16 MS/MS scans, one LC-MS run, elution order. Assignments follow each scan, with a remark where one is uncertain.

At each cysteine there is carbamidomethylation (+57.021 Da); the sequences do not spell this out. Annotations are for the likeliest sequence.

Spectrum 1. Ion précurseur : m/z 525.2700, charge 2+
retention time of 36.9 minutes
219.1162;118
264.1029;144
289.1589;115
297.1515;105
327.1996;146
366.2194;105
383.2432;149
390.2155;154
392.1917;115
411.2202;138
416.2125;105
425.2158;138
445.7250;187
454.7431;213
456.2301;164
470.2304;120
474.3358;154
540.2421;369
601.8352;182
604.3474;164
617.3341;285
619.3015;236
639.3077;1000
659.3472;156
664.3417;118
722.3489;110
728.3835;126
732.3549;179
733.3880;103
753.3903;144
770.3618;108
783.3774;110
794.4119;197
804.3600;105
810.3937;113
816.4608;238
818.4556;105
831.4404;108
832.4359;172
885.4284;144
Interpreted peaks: 289.1589 is y(2) +NR; 390.2155 is y(3) +T; 617.3341 is y(5) +NI; 732.3549 is y(6) +D; 831.4404 is y(7) +V; 416.2125 is y(7)++; 219.1162 is b(2) +AF
Top hit: AFVDNITNR
P(correct): 0.99
Close rivals: none close
Mods: none | Mass error: -4.5 ppm | Intensity explained: 15% | Order not fixed by the main ion series: A1-F2, N5-I6, N8-R9

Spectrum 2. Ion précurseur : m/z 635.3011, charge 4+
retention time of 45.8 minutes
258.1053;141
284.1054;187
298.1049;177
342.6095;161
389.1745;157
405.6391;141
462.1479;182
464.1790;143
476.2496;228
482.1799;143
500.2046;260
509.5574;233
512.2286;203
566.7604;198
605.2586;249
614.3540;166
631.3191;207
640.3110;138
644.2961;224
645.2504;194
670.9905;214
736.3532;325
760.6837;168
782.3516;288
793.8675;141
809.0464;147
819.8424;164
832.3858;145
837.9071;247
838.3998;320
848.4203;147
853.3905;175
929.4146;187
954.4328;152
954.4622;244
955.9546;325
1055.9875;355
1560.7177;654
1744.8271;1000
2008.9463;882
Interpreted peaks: 644.2961 is y(6); 566.7604 is y(10)++; 1560.7177 is y(13) +QYH; 1744.8271 is y(15) +AI; 954.4622 is y(16)++ +Y; 2008.9463 is y(17) +T; 809.0464 is y(21)+++; 512.2286 is b(5)-H2O; 476.2496 is internal YAIQ
Top hit: IEGETTYAIQYHPEVYHSTDGK
P(correct): 0.90
Close rivals: none close
Mods: none | Mass error: +1.7 ppm | Intensity explained: 38% | Protein match: GMP synthase [glutamine-hydrolyzing] (guaA, A5FHB4) | Species: Flavobacterium johnsoniae | Order not fixed by the main ion series: E2-T5, A8-I9, Q10-H12, P13-Y16, H17-K22

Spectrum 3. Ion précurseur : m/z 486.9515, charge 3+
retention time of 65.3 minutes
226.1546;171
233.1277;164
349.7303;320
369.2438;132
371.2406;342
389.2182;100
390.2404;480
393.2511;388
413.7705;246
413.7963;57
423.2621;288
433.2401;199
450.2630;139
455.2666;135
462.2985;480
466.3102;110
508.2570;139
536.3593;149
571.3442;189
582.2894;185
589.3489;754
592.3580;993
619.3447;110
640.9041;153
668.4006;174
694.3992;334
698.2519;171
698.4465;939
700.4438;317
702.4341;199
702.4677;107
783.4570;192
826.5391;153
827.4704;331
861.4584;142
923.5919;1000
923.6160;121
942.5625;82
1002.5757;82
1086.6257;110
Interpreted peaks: 698.4465 is y(6); 349.7303 is y(6)++; 826.5391 is y(7) +K; 413.7705 is y(7)++; 923.5919 is y(8) +P; 462.2985 is y(8)++; 592.3580 is y(10)++ +PY; 694.3992 is y(12)++ +GF; 226.1546 is internal PK; 389.2182 is internal YPK
Top hit: AGFPYPKPLVEIK
P(correct): 0.90
Close rivals: none close
Mods: none | Mass error: +3.0 ppm | Intensity explained: 44% | Protein match: Nucleotidyl transferase (Fjoh_0349, A5FN27) | Species: Flavobacterium johnsoniae | Order not fixed by the main ion series: G2-F3, P4-Y5, P8-K13

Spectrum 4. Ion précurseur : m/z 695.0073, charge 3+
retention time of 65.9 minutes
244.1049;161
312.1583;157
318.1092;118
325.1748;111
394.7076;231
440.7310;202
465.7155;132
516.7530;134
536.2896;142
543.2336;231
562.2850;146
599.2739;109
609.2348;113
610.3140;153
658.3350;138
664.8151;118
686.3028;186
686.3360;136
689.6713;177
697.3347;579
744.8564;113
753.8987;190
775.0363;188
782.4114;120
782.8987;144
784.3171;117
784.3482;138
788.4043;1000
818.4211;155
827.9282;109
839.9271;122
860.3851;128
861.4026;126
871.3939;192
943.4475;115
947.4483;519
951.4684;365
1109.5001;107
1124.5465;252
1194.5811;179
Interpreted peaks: 788.4043 is y(7); 394.7076 is y(7)++; 951.4684 is y(8) +Y; 562.2850 is y(10)++ +AT; 1194.5811 is y(11) +A; 244.1049 is b(2) +WG; 871.3939 is b(8)-H2O; 943.4475 is b(9)-NH3
Top hit: WGYNGPTIAATYSFGNHVK
P(correct): 0.90
Close rivals: none close
Mods: none | Mass error: +2.0 ppm | Intensity explained: 30% | Order not fixed by the main ion series: W1-G2, Y3-I8, A10-T11, S13-K19

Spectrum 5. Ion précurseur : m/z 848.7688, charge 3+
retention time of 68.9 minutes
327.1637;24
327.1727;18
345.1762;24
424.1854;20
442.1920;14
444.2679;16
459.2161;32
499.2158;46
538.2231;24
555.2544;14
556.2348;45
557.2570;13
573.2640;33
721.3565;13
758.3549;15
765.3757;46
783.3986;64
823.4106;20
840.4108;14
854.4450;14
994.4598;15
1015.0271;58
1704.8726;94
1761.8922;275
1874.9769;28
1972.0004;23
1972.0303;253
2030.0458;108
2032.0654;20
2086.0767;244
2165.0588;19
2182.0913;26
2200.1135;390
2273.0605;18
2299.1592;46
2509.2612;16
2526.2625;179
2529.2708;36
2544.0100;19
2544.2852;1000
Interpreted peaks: 444.2679 is y(8)++; 1704.8726 is y(15); 1761.8922 is y(16) +G; 1874.9769 is y(17) +I; 1972.0303 is y(18) +P; 1015.0271 is y(19)++ +G; 2086.0767 is y(20) +G; 2200.1135 is y(21) +N; 345.1762 is b(4); 459.2161 is b(5) +N; 573.2640 is b(7) +GG; 783.3986 is b(9) +PI; 2182.0913 is y(21)-H2O; 327.1637 is b(4)-H2O; 442.1920 is b(5)-NH3; 499.2158 is b(6)-NH3; 555.2544 is b(7)-H2O; 556.2348 is b(7)-NH3; 2544.2852 is parent
Top hit: TGSVNGGPIGPGEELYEGVRPGVFR
P(correct): 0.90
Close rivals: none close
Mods: none | Mass error: +3.0 ppm | Intensity explained: 79% | Protein match: Starch-binding associating with outer membrane (SAMN05444388_10230, A0A1M5IBU1) | Species: Flavobacterium johnsoniae | Order not fixed by the main ion series: T1-V4, P11-E17, G18-R25

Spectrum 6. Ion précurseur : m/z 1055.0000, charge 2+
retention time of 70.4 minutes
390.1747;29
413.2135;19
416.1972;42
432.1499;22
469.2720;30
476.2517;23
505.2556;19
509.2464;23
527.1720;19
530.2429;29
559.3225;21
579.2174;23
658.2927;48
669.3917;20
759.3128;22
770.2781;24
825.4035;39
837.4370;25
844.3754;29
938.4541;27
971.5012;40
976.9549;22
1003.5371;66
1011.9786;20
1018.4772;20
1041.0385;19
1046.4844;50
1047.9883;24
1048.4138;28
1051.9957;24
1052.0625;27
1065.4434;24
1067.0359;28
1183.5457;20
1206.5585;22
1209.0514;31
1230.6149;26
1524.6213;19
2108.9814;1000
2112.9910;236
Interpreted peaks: 469.2720 is y(5); 669.3917 is y(7) +VT; 976.9549 is y(17)++; 416.1972 is b(4); 530.2429 is b(5) +N; 658.2927 is b(6) +Q; 1046.4844 is parent-NH3++; 2108.9814 is parent
Top hit: VGQMNQYNGFWDVTGPAPK
P(correct): 0.90
Close rivals: none close
Mods: none | Mass error: +3.3 ppm | Intensity explained: 54% | Order not fixed by the main ion series: V1-G2, Q3-M4, Y7-D12, V13-T14, G15-K19

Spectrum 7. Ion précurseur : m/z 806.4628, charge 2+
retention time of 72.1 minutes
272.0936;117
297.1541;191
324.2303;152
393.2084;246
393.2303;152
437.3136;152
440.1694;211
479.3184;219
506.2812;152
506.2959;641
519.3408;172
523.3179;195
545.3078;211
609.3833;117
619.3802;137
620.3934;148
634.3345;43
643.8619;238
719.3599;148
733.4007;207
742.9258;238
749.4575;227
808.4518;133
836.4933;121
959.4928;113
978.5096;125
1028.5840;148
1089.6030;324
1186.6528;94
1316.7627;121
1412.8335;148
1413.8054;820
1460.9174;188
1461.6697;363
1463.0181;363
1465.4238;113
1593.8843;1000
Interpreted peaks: 519.3408 is y(4); 1089.6030 is y(9); 545.3078 is y(9)++; 1412.8335 is y(12) +PII; 297.1541 is b(3) +QAP; 523.3179 is b(5) +II; 836.4933 is b(8) +IEA; 733.4007 is b(13)++; 959.4928 is y(8)-NH3; 393.2084 is b(4)-NH3; 506.2959 is b(5)-NH3; 619.3802 is b(6)-NH3; 324.2303 is internal PII; 437.3136 is internal PIII
Top hit: QAPIIIEAQEMLKK
P(correct): 0.90
Close rivals: none close
Mods: none | Mass error: +2.8 ppm | Intensity explained: 35% | Protein match: Arginine--tRNA ligase (argS, A5FND6) | Species: Flavobacterium johnsoniae | Order not fixed by the main ion series: Q1-A2, I6-A8, Q9-E10, M11-K13

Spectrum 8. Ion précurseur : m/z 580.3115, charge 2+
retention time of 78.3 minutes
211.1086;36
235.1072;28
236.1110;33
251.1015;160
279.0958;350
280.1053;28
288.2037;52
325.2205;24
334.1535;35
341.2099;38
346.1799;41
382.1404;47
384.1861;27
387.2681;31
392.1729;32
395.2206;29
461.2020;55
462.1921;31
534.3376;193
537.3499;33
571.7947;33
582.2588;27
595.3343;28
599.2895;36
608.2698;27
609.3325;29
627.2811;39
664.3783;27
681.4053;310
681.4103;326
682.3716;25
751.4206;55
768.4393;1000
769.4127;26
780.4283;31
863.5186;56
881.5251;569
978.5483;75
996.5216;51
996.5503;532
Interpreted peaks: 288.2037 is y(2) +IR; 387.2681 is y(3) +V; 534.3376 is y(4) +F; 681.4103 is y(5) +F; 341.2099 is y(5)++; 768.4393 is y(6) +S; 881.5251 is y(7) +L; 996.5503 is y(8) +D; 279.0958 is b(2) +YD; 664.3783 is y(5)-NH3; 751.4206 is y(6)-NH3; 863.5186 is y(7)-H2O; 978.5483 is y(8)-H2O; 461.2020 is b(4)-H2O; 608.2698 is b(5)-H2O; 251.1015 is a(2); 571.7947 is parent-NH3++; 235.1072 is internal SF
Top hit: YDLSFFVIR
P(correct): 0.99
Close rivals: none close
Mods: none | Mass error: +0.9 ppm | Intensity explained: 78% | Order not fixed by the main ion series: I8-R9

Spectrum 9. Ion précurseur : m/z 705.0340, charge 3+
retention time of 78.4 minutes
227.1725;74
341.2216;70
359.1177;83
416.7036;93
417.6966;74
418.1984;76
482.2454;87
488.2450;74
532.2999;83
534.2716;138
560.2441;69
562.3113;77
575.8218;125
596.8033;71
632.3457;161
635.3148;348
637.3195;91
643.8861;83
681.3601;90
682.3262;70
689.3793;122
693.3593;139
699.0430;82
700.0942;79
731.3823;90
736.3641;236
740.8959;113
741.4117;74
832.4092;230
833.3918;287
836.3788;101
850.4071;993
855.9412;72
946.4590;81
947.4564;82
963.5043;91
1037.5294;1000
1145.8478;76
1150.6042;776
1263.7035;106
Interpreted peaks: 534.2716 is y(4); 635.3148 is y(5) +T; 736.3641 is y(6) +T; 850.4071 is y(7) +N; 963.5043 is y(8) +L; 482.2454 is y(8)++; 341.2216 is b(3) +INL; 1037.5294 is b(9); 1150.6042 is b(10) +L; 1263.7035 is b(11) +L; 632.3457 is b(11)++; 689.3793 is b(12)++ +N; 832.4092 is y(7)-H2O; 833.3918 is y(7)-NH3; 416.7036 is y(7)-H2O++; 946.4590 is y(8)-NH3; 731.3823 is b(13)-NH3++; 699.0430 is parent-H2O+++; 947.4564 is y(8)-NH3 iso1
Top hit: INLLHSTEELLNTTDLMR
P(correct): 0.90
Close rivals: none close
Mods: none | Mass error: -3.9 ppm | Intensity explained: 74% | Order not fixed by the main ion series: I1-L3, L4-E9, D15-R18

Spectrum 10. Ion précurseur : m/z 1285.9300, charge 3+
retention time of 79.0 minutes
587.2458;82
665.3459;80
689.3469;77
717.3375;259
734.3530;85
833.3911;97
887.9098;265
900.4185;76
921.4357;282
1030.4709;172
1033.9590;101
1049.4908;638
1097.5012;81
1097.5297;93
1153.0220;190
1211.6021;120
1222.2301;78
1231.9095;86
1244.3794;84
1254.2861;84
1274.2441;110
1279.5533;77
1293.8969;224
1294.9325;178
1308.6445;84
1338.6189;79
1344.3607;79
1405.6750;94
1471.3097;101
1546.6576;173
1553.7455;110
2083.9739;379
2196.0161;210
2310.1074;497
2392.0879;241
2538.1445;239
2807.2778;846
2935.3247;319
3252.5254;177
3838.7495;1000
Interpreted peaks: 833.3911 is y(7); 1097.5012 is y(9) +TY; 1546.6576 is y(13); 2538.1445 is y(22); 2807.2778 is y(25) +PTA; 2935.3247 is y(26) +Q; 3252.5254 is y(29) +LGF; 717.3375 is b(7); 921.4357 is b(9) +GF; 1049.4908 is b(10) +Q; 2310.1074 is b(22); 689.3469 is a(7)
Top hit: QSTESALGFQPTAFSSGTWVNLGNYDTYTDDLQNK
P(correct): 0.60
Close rivals: none close

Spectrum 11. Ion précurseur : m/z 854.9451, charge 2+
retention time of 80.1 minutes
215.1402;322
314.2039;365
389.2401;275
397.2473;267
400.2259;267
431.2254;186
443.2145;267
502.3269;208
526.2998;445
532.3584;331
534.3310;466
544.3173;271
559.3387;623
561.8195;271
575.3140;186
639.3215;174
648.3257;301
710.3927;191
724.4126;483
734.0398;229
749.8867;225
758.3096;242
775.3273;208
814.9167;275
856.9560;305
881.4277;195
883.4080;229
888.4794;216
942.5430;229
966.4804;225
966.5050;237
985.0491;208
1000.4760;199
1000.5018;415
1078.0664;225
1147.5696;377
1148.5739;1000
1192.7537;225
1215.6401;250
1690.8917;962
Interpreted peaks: 389.2401 is y(3) +LEK; 502.3269 is y(4) +L; 559.3387 is y(5) +G; 1000.5018 is y(8) +DYY; 1147.5696 is y(9) +F; 314.2039 is b(3) +IVT; 397.2473 is b(4)-H2O; 544.3173 is b(5)-H2O
Top hit: IVTTFFDYYGLLEK
P(correct): 0.90
Close rivals: none close
Mods: none | Mass error: -0.2 ppm | Intensity explained: 22% | Protein match: DUF4276 family protein (Fjoh_3707, A5FDK7) | Species: Flavobacterium johnsoniae | Order not fixed by the main ion series: I1-T3, T4-F5, D7-Y9, L12-K14

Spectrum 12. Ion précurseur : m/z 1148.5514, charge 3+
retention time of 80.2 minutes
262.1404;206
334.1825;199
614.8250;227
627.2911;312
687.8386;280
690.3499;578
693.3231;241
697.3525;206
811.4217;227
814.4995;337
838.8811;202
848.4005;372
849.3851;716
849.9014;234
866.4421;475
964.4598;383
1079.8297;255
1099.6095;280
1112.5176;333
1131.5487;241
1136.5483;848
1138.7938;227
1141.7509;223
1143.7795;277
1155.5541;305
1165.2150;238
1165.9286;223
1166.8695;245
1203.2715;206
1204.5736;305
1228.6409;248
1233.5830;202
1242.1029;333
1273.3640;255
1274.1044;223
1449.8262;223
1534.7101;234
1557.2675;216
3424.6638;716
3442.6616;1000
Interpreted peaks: 262.1404 is y(2) +DK; 849.3851 is y(7); 627.2911 is y(10)++ +QYL; 814.4995 is b(7); 1228.6409 is b(11); 838.8811 is y(14)-H2O++
Top hit: LPVMFIIENNGYGLSTPTNEQYLCENLADK
P(correct): 0.60
Close rivals: none close

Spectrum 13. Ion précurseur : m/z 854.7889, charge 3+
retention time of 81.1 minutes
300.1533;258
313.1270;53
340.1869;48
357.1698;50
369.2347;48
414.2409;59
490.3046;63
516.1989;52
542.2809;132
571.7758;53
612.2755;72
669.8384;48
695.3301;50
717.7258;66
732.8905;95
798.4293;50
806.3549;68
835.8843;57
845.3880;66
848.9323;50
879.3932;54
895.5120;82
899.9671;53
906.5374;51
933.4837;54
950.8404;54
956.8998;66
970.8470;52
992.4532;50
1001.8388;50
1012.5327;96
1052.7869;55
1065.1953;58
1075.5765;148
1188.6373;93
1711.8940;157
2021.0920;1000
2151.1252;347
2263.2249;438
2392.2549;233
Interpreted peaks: 906.5374 is y(8); 1711.8940 is y(15); 2021.0920 is y(18) +PLV; 1075.5765 is y(19)++ +E; 2263.2249 is y(20) +L; 2392.2549 is y(21) +E; 300.1533 is b(3) +AVE; 542.2809 is b(5) +LE; 340.1869 is internal LEP
Top hit: AVELEPLVVEELGDYGKELFGKK
P(correct): 0.90
Close rivals: none close
Mods: none | Mass error: -7.0 ppm | Intensity explained: 53% | Protein match: Tetratricopeptide repeat-containing protein (SAMN05444388_1117, A0A1M5T6F1) | Species: Flavobacterium johnsoniae | Order not fixed by the main ion series: A1-V2, P6-V8, V9-Y15, G16-K23

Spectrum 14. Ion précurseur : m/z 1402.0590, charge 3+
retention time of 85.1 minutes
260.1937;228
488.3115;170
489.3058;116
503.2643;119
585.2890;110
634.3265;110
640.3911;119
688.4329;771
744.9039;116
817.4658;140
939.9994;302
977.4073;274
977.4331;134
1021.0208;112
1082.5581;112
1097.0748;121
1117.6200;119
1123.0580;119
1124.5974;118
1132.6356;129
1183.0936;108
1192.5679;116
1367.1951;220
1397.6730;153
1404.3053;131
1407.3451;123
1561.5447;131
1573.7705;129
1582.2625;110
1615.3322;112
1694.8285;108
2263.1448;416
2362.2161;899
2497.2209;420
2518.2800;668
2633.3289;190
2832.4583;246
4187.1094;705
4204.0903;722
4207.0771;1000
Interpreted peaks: 260.1937 is y(2) +LK; 488.3115 is y(4) +EV; 688.4329 is y(6) +SI; 817.4658 is y(7) +E; 1082.5581 is y(20)++; 2263.1448 is y(21) +V; 2362.2161 is y(22) +V; 2518.2800 is y(24) +GV; 2633.3289 is y(25) +D; 634.3265 is b(6); 977.4331 is b(9) +NND; 2497.2209 is b(24); 1123.0580 is y(21)-H2O++; 4204.0903 is parent
Top hit: GFTTLNNNDPLWVVDGVVVDNGGIGYLNQSDIESIEVLK
P(correct): 0.90
Close rivals: none close
Mods: none | Mass error: +12.8 ppm | Intensity explained: 50% | Protein match: TonB-linked outer membrane protein, SusC/RagA family (SAMN05444388_101374, A0A1M5GE35) | Species: Flavobacterium johnsoniae | Order not fixed by the main ion series: G1-N6, N7-D9, P10-V14, G16-V17, D20-I24, G25-I32, S34-I35, E36-V37, L38-K39

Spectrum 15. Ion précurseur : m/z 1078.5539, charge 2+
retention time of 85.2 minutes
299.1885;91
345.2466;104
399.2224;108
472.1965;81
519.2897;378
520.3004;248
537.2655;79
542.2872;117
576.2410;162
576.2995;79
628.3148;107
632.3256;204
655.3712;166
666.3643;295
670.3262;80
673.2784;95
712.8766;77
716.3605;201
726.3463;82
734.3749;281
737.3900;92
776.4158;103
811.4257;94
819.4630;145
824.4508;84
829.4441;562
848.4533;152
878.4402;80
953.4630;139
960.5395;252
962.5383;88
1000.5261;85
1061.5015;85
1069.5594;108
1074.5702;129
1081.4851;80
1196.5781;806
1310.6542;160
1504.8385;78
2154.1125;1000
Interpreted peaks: 519.2897 is y(4); 666.3643 is y(5) +F; 737.3900 is y(6) +A; 953.4630 is y(8) +SE; 1196.5781 is y(10) +GW; 576.2995 is b(5); 734.3749 is b(7) +GT; 960.5395 is b(9) +II; 716.3605 is b(7)-H2O; 829.4441 is b(8)-H2O; 1069.5594 is parent-H2O++
Top hit: ALDLYGTIIGWSEAFPQFK
P(correct): 0.90
Close rivals: none close
Mods: none | Mass error: -2.7 ppm | Intensity explained: 43% | Protein match: Hypothetical lipoprotein (Fjoh_0050, A5FNX9) | Species: Flavobacterium johnsoniae | Order not fixed by the main ion series: A1-Y5, G6-T7, G10-W11, S12-E13, P16-K19

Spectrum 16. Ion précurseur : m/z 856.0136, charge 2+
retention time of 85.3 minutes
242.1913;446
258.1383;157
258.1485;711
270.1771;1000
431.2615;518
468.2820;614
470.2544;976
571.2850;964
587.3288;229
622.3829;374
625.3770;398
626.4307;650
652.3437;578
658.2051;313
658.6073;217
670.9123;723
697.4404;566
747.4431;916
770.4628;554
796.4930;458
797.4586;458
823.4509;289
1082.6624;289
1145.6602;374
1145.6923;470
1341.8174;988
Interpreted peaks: 431.2615 is y(4); 622.3829 is y(12)++; 670.9123 is y(13)++ +P; 258.1485 is b(3) +TVG; 468.2820 is b(5) +LP; 747.4431 is y(15)-NH3++; 796.4930 is y(16)-H2O++
Top hit: TVGLPVAMATLLILNGK
P(correct): 0.90
Close rivals: none close
Mods: none | Mass error: +0.7 ppm | Intensity explained: 30% | Protein match: Saccharopine dehydrogenase, NADP-dependent (SAMN05444388_101580, A0A1M5GVA2) | Species: Flavobacterium johnsoniae | Order not fixed by the main ion series: T1-G3, V6-I13, L14-K17

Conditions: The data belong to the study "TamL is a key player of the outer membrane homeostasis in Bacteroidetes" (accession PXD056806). Species: Flavobacterium johnsoniae. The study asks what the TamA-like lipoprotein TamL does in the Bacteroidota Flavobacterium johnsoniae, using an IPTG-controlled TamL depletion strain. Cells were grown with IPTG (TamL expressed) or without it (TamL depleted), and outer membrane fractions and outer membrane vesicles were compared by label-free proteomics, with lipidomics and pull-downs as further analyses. Recorded for this sample: medium: CYE medium. Proteolytic enzyme: trypsin. Tandem mass spectra were obtained on timsTOF Pro.